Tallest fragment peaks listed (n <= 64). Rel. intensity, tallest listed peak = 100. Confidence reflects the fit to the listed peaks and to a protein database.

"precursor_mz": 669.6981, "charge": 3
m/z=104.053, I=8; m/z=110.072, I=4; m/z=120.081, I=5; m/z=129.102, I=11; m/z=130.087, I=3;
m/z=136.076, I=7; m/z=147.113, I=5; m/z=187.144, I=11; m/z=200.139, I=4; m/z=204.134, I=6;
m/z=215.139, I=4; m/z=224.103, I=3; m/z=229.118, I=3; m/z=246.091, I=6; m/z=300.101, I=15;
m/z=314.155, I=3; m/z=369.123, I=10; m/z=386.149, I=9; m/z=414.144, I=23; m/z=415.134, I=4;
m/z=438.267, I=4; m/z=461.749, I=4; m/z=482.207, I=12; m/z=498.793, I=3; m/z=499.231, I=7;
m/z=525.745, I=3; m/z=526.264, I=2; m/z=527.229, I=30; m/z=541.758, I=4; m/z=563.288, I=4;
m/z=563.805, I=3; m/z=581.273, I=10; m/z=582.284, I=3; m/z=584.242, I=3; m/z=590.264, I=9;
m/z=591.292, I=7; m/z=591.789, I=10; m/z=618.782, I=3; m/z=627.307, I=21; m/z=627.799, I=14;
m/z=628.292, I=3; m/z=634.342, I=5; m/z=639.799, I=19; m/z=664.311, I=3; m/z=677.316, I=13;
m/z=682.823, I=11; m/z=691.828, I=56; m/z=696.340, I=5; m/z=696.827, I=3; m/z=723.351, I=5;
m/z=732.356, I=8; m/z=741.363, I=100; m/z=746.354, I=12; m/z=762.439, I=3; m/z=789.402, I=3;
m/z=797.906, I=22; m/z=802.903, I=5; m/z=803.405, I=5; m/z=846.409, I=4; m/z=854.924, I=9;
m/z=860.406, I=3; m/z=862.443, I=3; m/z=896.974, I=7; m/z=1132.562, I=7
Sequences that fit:
1. TLFGRDLVDDLKSELTGK | fairly high
Modifications: none
Molecular formula: C88H147N23O30
Calculated mass: 2006.0684 Da
Intensity explained: 12%
Cleavages seen: 6 of 17
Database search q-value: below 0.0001
Protein's organism: Mus musculus
Measured neutral mass: 2006.072 Da
Order not fixed by the main ion series: T1-L2, F3-D10, S13-T16
Fragment matches:
m/z=104.053, I=8 (?); m/z=110.072, I=4 (?); m/z=120.081, I=5 (immonium F); m/z=129.102, I=11 (y1-H2O); m/z=130.087, I=3 (y1-NH3);
m/z=136.076, I=7 (?); m/z=147.113, I=5 (y1); m/z=187.144, I=11 (a2); m/z=200.139, I=4 (?); m/z=204.134, I=6 (y2);
m/z=215.139, I=4 (b2); m/z=224.103, I=3 (?); m/z=229.118, I=3 (?); m/z=246.091, I=6 (?); m/z=300.101, I=15 (?);
m/z=314.155, I=3 (?); m/z=369.123, I=10 (?); m/z=386.149, I=9 (?); m/z=414.144, I=23 (?); m/z=415.134, I=4 (?);
m/z=438.267, I=4 (y8++); m/z=461.749, I=4 (?); m/z=482.207, I=12 (?); m/z=498.793, I=3 (?); m/z=499.231, I=7 (?);
m/z=525.745, I=3 (?); m/z=526.264, I=2 (?); m/z=527.229, I=30 (?); m/z=541.758, I=4 (?); m/z=563.288, I=4 (?);
m/z=563.805, I=3 (?); m/z=581.273, I=10 (?); m/z=582.284, I=3 (?); m/z=584.242, I=3 (?); m/z=590.264, I=9 (?);
m/z=591.292, I=7 (?); m/z=591.789, I=10 (?); m/z=618.782, I=3 (?); m/z=627.307, I=21 (?); m/z=627.799, I=14 (?);
m/z=628.292, I=3 (?); m/z=634.342, I=5 (y6); m/z=639.799, I=19 (?); m/z=664.311, I=3 (?); m/z=677.316, I=13 (?);
m/z=682.823, I=11 (?); m/z=691.828, I=56 (?); m/z=696.340, I=5 (?); m/z=696.827, I=3 (?); m/z=723.351, I=5 (?);
m/z=732.356, I=8 (?); m/z=741.363, I=100 (?); m/z=746.354, I=12 (?); m/z=762.439, I=3 (y7); m/z=789.402, I=3 (?);
m/z=797.906, I=22 (?); m/z=802.903, I=5 (?); m/z=803.405, I=5 (?); m/z=846.409, I=4 (?); m/z=854.924, I=9 (?);
m/z=860.406, I=3 (?); m/z=862.443, I=3 (?); m/z=896.974, I=7 (y16++); m/z=1132.562, I=7 (b10)

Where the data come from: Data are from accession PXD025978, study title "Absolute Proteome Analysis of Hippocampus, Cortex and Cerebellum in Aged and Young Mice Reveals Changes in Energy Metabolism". The sample under study is from Mus musculus. Experimental condition: strain: C57BL/10J; extract: SDS lysate, MED FASP LysC and trypsin digest. Digestion protease: trypsin. Note that the data were acquired on Q Exactive HF with HCD fragmentation.